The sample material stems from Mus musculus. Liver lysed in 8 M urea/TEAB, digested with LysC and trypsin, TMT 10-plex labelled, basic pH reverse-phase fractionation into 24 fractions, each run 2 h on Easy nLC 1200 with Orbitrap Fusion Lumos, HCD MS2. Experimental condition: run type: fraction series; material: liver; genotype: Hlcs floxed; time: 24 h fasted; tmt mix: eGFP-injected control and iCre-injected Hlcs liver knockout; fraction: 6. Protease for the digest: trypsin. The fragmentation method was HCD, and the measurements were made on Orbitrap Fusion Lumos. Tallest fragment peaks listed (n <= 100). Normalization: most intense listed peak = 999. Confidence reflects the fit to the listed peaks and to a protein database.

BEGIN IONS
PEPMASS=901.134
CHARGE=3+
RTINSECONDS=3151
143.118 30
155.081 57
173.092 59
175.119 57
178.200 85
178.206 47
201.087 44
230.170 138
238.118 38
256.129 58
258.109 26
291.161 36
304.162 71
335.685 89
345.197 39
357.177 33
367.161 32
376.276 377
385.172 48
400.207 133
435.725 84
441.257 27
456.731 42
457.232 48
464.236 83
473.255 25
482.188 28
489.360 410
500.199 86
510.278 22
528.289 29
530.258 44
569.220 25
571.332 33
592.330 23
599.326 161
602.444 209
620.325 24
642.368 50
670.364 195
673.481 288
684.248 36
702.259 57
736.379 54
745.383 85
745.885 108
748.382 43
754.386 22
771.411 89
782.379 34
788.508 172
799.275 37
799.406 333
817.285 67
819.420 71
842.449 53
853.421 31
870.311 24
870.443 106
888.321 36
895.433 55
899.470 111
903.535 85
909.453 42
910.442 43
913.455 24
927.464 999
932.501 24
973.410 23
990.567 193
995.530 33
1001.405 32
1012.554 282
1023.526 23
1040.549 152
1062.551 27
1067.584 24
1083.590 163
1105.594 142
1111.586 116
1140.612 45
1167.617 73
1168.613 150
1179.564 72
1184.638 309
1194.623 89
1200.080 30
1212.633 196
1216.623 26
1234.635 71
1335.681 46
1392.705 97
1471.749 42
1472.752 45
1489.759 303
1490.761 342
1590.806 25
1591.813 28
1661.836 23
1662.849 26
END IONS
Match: RAAAASAAEAGIATPGTEDSDDALLK(tmt) - almost certain, 99%
Monoisotopic mass: 2700.3769 Da | Bonds covered: 21 of 25 | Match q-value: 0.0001 | Organism: Mus musculus | Measured neutral mass: 2700.380 Da
Fragment assignments:
m/z 376.276: y1+
m/z 489.360: y2+
m/z 602.444: y3+
m/z 673.481: y4+
m/z 788.508: y5+
m/z 903.535: y6+
m/z 990.567: y7+
m/z 1105.594: y8+
m/z 1234.635: y9+
m/z 1335.681: y10+
m/z 1392.705: y11+
m/z 1489.759: y12+
m/z 745.383: y12++
m/z 1590.806: y13+
m/z 1661.836: y14+
m/z 441.257: b5+
m/z 528.289: b6+
m/z 599.326: b7+
m/z 670.364: b8+
m/z 335.685: b8++
m/z 799.406: b9+
m/z 400.207: b9++
m/z 870.443: b10+
m/z 435.725: b10++
m/z 927.464: b11+
m/z 464.236: b11++
m/z 1040.549: b12+
m/z 1111.586: b13+
m/z 1212.633: b14+
m/z 1216.623: y9-H2O+
m/z 1471.749: y12-H2O+
m/z 736.379: y12-H2O++
m/z 510.278: b6-H2O+
m/z 291.161: b7-H2O++
m/z 782.379: b9-NH3+
m/z 853.421: b10-NH3+
m/z 909.453: b11-H2O+
m/z 910.442: b11-NH3+
m/z 1023.526: b12-NH3+
m/z 1194.623: b14-H2O+
m/z 571.332: a7+
m/z 642.368: a8+
m/z 771.411: a9+
m/z 842.449: a10+
m/z 899.470: a11+
m/z 1012.554: a12+
m/z 1083.590: a13+
m/z 1184.638: a14+
m/z 155.081: internal PG
m/z 173.092: internal AT
m/z 201.087: internal AE
m/z 238.118: internal TPG-H2O
m/z 256.129: internal TPG
m/z 258.109: internal EAG
m/z 357.177: internal TPGT
m/z 385.172: internal PGTE
m/z 500.199: internal PGTED
m/z 230.170: whole tag
m/z 745.885: y12++ isotope
m/z 1472.752: y12-H2O+ isotope
m/z 1490.761: y12+ isotope
m/z 1591.813: y13+ isotope
m/z 1662.849: y14+ isotope